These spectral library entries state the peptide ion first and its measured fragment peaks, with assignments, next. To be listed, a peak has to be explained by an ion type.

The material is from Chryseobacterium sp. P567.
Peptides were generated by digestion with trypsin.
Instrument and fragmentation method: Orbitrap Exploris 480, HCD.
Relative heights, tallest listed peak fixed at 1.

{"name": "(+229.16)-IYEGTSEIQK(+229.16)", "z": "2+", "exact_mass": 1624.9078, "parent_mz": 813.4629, "peak_list": [[230.170,1.00,"cleaved tag"],[315.259,0.30,"a1"],[343.254,0.44,"b1"],[376.276,0.28,"y1"],[504.334,0.26,"y2"],[506.317,0.16,"b2"],[607.365,0.06,"a3"],[617.418,0.14,"y3"],[635.360,0.18,"b3"],[692.382,0.06,"b4"],[793.430,0.06,"b5"],[833.490,0.08,"y5"],[834.496,0.08,"y5 isotope"],[981.510,0.05,"a7"],[991.569,0.14,"y7"],[1009.502,0.13,"b7"],[1120.603,0.08,"y8"],[1122.593,0.08,"b8"],[1283.666,0.12,"y9"]]}
Conf.: 0.99

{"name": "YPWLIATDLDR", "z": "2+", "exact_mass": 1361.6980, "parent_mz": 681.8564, "peak_list": [[136.076,0.52,"Imm-Y"],[159.092,0.61,"Imm-W"],[175.119,0.54,"y1"],[233.128,0.33,"a2"],[256.144,0.31,"int(PW-CO)"],[261.123,0.26,"b2"],[272.176,0.16,"int(WL-CO)"],[284.139,0.61,"int(PW)"],[300.171,0.10,"int(WL)"],[397.223,0.30,"int(PWL)"],[403.230,0.35,"y3"],[447.202,0.19,"b3"],[560.286,0.11,"b4"],[619.304,0.19,"y5"],[690.341,0.68,"y6"],[803.424,1.00,"y7"],[916.508,0.89,"y8"],[1102.588,0.70,"y9"],[1199.641,0.08,"y10"]]}
Conf.: 0.99

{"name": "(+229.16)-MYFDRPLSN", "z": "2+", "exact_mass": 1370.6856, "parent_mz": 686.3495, "peak_list": [[120.081,0.09,"Imm-F"],[133.061,0.09,"y1"],[183.149,0.14,"int(PL-CO)"],[211.144,0.10,"int(PL)"],[220.093,0.12,"y2"],[230.170,0.59,"cleaved tag"],[333.216,0.14,"a1"],[361.211,0.26,"b1"],[430.230,0.09,"y4"],[471.739,0.24,"b5++"],[511.751,0.13,"b6-NH3++"],[524.274,0.20,"b2"],[569.305,0.16,"y5-NH3"],[586.331,0.25,"y5"],[620.324,0.10,"b8++"],[671.342,0.20,"b3"],[677.837,1.00,"precursor-NH3++"],[786.368,0.40,"b4"],[925.443,0.42,"b5-NH3"],[994.460,0.08,"y8-NH3"],[1011.488,0.20,"y8"]]}
Conf.: 0.99